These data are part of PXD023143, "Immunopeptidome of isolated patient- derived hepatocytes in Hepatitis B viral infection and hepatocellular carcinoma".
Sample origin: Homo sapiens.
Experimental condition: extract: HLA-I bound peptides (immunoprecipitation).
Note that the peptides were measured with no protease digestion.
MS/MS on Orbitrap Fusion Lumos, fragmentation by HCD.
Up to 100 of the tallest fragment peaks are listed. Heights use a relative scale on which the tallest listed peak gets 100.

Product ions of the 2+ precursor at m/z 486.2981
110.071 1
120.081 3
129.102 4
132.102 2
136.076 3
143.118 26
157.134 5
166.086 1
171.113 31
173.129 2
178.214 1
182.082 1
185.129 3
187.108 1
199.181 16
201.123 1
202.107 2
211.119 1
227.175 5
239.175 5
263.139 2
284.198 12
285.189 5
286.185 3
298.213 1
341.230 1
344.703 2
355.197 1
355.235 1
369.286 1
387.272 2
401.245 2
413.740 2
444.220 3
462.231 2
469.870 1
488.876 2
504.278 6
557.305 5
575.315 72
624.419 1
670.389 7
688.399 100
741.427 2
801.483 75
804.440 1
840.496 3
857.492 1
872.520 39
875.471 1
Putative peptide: VAIIARTDL
Confidence in the match: high, 99%
Modified residues: none; Error: +0.5 ppm; Bonds covered: 7 of 8; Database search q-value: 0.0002; Observed mass: 970.582 Da
Interpreted peaks: y1 132.102, y4 504.278, y5 575.315, y6 688.399, y6^2+ 344.703, y7 801.483, y7^2+ 401.245, y8 872.520, b2 171.113, b3 284.198, b6 624.419, b8 840.496, y5-H2O 557.305, y6-H2O 670.389, a2 143.118, int(AI-CO) 157.134, int(AI) 185.129, int(II-CO) 199.181, int(II) 227.175, int(AII) 298.213, int(IAR) 341.230, int(ARTD) 444.220